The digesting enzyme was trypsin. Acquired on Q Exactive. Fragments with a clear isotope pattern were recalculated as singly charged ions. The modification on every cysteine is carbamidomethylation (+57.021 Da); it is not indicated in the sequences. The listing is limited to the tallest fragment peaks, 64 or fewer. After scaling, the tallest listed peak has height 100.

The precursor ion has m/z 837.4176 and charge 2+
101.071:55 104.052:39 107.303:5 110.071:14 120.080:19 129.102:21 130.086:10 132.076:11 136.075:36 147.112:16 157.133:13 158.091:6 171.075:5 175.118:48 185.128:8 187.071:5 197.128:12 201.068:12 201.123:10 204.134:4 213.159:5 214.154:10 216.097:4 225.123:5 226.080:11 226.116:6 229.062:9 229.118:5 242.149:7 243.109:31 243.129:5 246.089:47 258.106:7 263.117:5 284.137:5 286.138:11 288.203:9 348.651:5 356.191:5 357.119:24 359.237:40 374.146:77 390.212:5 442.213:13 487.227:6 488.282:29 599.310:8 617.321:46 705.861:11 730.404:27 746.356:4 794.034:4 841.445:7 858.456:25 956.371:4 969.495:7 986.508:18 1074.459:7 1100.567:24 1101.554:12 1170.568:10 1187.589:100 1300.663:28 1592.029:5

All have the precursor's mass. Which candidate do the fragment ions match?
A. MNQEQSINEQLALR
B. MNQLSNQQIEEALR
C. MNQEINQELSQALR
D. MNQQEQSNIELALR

It is B, MNQLSNQQIEEALR. Count of matched b and y ions: 7 for A, 14 for B, 6 for C and 6 for D.

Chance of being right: 0.99
What each peak is: imm. Q (101.071), imm. M (104.052), int. AL-28 (157.133), y1-17 (158.091), y1 (175.118), int. AL (185.128), int. LS (201.123), int. QL-28 (214.154), b2-17 (229.062), int. QL (242.149), int. NQ (243.109), b2 (246.089), y2 (288.203), int. NQL (356.191), b3-17 (357.119), y3 (359.237), b3 (374.146), b4 (487.227), y4 (488.282), y5-18 (599.310), y5 (617.321), y12-18^2 (705.861), y6 (730.404), y7-17 (841.445), y7 (858.456), y8-17 (969.495), y8 (986.508), y9 (1100.567), y10-17 (1170.568), y10 (1187.589), y11 (1300.663)